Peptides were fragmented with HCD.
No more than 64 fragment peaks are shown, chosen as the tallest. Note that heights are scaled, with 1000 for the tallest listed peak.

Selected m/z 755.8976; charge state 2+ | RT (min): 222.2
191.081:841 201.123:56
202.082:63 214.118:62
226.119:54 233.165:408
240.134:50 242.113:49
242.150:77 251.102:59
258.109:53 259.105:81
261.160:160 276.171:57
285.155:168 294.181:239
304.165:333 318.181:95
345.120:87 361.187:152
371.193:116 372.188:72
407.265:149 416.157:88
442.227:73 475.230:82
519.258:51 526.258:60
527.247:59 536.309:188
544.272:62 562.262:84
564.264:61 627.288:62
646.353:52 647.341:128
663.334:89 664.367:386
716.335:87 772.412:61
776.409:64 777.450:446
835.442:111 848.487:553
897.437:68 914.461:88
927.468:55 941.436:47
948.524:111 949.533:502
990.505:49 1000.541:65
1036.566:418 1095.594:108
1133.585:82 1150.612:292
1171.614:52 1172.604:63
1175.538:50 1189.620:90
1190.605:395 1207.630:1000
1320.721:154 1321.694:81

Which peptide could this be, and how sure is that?
[Carbamyl]-FIGNSTAIQELFK
P(correct): 0.99

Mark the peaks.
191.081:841[b_1] 201.123:56[none]
202.082:63[internal NS] 214.118:62[none]
226.119:54[none] 233.165:408[internal LF-CO]
240.134:50[none] 242.113:49[none]
242.150:77[internal IQ] 251.102:59[none]
258.109:53[internal QE] 259.105:81[internal GNS]
261.160:160[internal LF] 276.171:57[a_2]
285.155:168[internal IGN] 294.181:239[y_2]
304.165:333[b_2] 318.181:95[none]
345.120:87[none] 361.187:152[b_3]
371.193:116[internal IQE] 372.188:72[internal IGNS]
407.265:149[y_3] 416.157:88[none]
442.227:73[internal AIQE] 475.230:82[b_4]
519.258:51[none] 526.258:60[none]
527.247:59[none] 536.309:188[y_4]
544.272:62[none] 562.262:84[b_5]
564.264:61[none] 627.288:62[none]
646.353:52[y_5-H2O] 647.341:128[y_5-NH3]
663.334:89[none] 664.367:386[y_5]
716.335:87[b_7-H2O] 772.412:61[none]
776.409:64[none] 777.450:446[y_6]
835.442:111[none] 848.487:553[y_7]
897.437:68[none] 914.461:88[none]
927.468:55[none] 941.436:47[none]
948.524:111[none] 949.533:502[y_8]
990.505:49[none] 1000.541:65[none]
1036.566:418[y_9] 1095.594:108[none]
1133.585:82[y_10-NH3] 1150.612:292[y_10]
1171.614:52[none] 1172.604:63[none]
1175.538:50[none] 1189.620:90[y_11-H2O]
1190.605:395[y_11-NH3] 1207.630:1000[y_11]
1320.721:154[y_12] 1321.694:81[none]

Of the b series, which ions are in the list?
b1, b2, b3, b4 and b5.